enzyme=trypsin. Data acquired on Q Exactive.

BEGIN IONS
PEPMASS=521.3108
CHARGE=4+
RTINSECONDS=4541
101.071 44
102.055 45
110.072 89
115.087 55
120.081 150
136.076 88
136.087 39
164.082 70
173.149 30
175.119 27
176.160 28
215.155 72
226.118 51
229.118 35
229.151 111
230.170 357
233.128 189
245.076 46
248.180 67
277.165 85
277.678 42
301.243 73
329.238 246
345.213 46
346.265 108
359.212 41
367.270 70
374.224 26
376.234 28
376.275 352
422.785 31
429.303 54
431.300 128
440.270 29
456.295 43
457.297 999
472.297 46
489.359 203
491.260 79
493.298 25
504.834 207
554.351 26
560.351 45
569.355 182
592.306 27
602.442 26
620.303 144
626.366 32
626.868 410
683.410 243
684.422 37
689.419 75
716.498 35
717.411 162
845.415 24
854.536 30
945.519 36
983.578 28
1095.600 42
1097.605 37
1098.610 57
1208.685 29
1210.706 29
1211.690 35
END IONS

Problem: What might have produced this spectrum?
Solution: [+229.1629]-VQPYLDEFQK[+229.1629]K[+229.1629] - high, 99%

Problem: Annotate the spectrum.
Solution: 101.071 -> Q immonium, 102.055 -> E immonium, 120.081 -> F immonium, 136.076 -> Y immonium, 226.118 -> internal QP, 229.118 -> internal LD, 230.170 -> cleaved tag, 245.076 -> internal DE, 301.243 -> a1, 329.238 -> b1, 367.270 -> y2++, 376.275 -> y1, 422.785 -> y3-NH3++, 429.303 -> a2, 431.300 -> y3++, 440.270 -> b2-NH3, 457.297 -> b2, 504.834 -> y4++, 554.351 -> b3, 560.351 -> y5-H2O++, 569.355 -> y5++, 626.868 -> y6++, 683.410 -> y7++, 689.419 -> a4, 717.411 -> b4, 945.519 -> b6

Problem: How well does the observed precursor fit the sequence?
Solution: We calculate m/z 521.3105, so the error is +0.5 ppm.

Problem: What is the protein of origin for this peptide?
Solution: Apolipoprotein A-I (APOA1, P15497), residues 120 to 130.